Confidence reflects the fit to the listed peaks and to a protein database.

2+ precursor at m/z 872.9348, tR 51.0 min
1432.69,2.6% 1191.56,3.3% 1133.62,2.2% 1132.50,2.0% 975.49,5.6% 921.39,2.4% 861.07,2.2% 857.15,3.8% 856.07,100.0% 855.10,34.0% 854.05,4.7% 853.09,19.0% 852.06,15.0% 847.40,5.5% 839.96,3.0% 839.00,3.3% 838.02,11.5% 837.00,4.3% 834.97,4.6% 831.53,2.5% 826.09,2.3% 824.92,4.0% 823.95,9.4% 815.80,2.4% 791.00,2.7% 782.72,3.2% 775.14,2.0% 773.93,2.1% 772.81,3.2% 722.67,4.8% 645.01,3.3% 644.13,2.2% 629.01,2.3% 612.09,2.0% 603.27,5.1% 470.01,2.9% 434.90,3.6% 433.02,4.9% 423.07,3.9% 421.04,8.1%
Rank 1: AQILQSEGAMLDQANR 90%
Mods: none
Monoisotopic mass: 1743.8574 Da
Precursor error: -1.3 ppm
Matched intensity: 7%
Bonds covered: 5 of 15
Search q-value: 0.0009
Residues whose order the peaks leave open: A1-I3, L4-Q5, S6-E7, G8-A9, M10-L11, D12-R16
Fragment matches:
603.27,y5
847.40,y7
975.49,y9
1191.56,y11
1432.69,y13

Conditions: The proteins had been digested by trypsin. These are CID spectra. Expect fragment mass errors of up to 0.5 m/z.